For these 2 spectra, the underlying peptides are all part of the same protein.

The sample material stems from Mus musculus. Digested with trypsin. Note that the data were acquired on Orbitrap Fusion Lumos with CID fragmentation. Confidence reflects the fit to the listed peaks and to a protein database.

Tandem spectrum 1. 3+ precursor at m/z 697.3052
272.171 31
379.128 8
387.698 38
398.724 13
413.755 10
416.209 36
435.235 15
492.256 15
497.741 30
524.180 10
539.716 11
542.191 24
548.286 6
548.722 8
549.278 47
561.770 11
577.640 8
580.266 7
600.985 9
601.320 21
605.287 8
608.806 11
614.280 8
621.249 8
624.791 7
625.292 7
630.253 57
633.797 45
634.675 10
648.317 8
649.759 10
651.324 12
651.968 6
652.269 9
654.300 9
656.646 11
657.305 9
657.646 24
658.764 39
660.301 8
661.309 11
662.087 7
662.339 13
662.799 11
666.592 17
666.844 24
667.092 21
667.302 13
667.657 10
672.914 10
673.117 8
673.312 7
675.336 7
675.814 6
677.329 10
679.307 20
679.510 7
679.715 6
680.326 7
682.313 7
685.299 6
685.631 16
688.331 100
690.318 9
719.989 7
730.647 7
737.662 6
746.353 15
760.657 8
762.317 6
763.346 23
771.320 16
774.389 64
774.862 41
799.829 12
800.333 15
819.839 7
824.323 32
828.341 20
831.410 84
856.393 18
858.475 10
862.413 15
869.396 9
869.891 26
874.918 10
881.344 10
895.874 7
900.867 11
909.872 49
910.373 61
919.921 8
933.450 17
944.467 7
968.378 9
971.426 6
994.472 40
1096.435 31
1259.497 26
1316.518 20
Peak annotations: 272.171 [y2], 435.235 [y3], 492.256 [y4], 549.278 [y5], 677.329 [y6], 774.389 [y7], 387.698 [y7(2+)], 831.410 [y8], 416.209 [y8(2+)], 994.472 [y9], 497.741 [y9(2+)], 561.770 [y10(2+)], 605.287 [y11(2+)], 633.797 [y12(2+)], 746.353 [y14(2+)], 774.862 [y15(2+)], 856.393 [y16(2+)], 379.128 [b4], 542.191 [b5], 824.323 [b8], 881.344 [b9], 968.378 [b10], 1096.435 [b11], 1259.497 [b12], 1316.518 [b13], 624.791 [y12-18(2+)], 524.180 [b5-18], 625.292 [y12-18(2+) 13C]
Match: SM(+15.99)GSYGPQGSQYGPQGGYPR
P(correct): 0.99
Next best: none

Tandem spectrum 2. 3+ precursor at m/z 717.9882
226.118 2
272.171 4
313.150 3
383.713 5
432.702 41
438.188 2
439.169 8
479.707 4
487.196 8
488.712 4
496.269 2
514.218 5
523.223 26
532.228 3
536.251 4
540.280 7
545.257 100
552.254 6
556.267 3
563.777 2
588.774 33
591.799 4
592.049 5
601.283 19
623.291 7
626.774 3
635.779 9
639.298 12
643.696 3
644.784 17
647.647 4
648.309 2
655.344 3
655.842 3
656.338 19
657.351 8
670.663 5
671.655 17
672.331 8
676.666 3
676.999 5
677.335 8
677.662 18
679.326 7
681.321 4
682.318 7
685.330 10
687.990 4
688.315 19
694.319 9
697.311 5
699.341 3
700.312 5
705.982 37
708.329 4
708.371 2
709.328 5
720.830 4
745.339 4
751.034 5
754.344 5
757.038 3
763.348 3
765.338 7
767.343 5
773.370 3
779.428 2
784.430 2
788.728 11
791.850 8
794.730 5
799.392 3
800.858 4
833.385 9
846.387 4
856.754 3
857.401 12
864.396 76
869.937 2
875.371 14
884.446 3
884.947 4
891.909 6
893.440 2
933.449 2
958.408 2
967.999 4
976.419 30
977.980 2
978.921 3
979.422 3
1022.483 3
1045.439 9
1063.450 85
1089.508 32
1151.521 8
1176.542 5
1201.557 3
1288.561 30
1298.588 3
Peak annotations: 272.171 [y2], 439.169 [y3], 552.254 [y4], 623.291 [y5], 767.343 [y7], 864.396 [y8], 432.702 [y8(2+)], 1089.508 [y10], 545.257 [y10(2+)], 1176.542 [y11], 588.774 [y11(2+)], 639.298 [y12(2+)], 720.830 [y13(2+)], 833.385 [y15(2+)], 487.196 [b4], 875.371 [b7], 976.419 [b8], 1063.450 [b9], 1288.561 [b11], 846.387 [y8-18], 383.713 [y8-98(2+)], 496.269 [y10-98(2+)], 536.251 [y10-18(2+)], 648.309 [b6-64], 958.408 [b8-18], 1045.439 [b9-18], 685.330 [precursor-98(3+)], 226.118 [int(PQ)], 313.150 [int(SPQ)]
Match: NPQM(+15.99)PQYTSPQPGSALS(+79.97)PR
P(correct): 0.95
Next best: none

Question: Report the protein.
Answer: AT-rich interactive domain-containing protein 1A (Arid1a, A2BH40).